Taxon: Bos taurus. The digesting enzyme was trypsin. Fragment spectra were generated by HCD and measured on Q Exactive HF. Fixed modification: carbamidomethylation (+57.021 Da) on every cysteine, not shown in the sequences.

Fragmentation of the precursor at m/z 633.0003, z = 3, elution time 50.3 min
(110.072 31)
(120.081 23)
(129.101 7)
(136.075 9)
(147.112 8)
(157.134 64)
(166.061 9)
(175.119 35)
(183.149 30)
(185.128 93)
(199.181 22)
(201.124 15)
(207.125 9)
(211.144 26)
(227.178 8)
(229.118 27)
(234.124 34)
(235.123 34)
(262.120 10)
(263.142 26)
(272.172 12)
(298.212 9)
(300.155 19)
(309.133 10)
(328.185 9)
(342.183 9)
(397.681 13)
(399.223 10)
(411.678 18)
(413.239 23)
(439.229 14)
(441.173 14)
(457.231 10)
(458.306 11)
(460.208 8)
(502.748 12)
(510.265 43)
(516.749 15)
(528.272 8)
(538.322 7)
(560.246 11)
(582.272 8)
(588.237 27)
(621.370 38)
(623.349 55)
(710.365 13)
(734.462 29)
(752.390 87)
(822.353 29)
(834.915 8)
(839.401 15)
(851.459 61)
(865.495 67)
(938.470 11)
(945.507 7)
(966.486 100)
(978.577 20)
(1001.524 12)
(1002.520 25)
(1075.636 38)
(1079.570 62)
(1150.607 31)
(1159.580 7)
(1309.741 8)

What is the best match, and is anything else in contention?
  DSTHFPHPLMIYAIVR (0.99)

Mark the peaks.
mz,ion
865.495,y7
621.370,y5
1075.636,y9
175.119,y1
110.072,imm(H)
734.462,y6
822.353,b7
588.237,b5
120.081,imm(F)
978.577,y8
411.678,b7^2
516.749,b9^2
441.173,b4
560.246,a5
458.306,y4
342.183,internal-PLM
136.075,imm(Y)
582.272,b10^2
460.208,b8^2
1309.741,y11
538.322,y9^2
Probably co-isolated: LALDVEIATYR/2 at m/z 632.35, with b2 185.128, b3 298.212, b4 413.239, y3 439.229, y4 510.265, y5 623.349, y6 752.390, y7 851.459, y8 966.486, y9 1079.570, y10 1150.607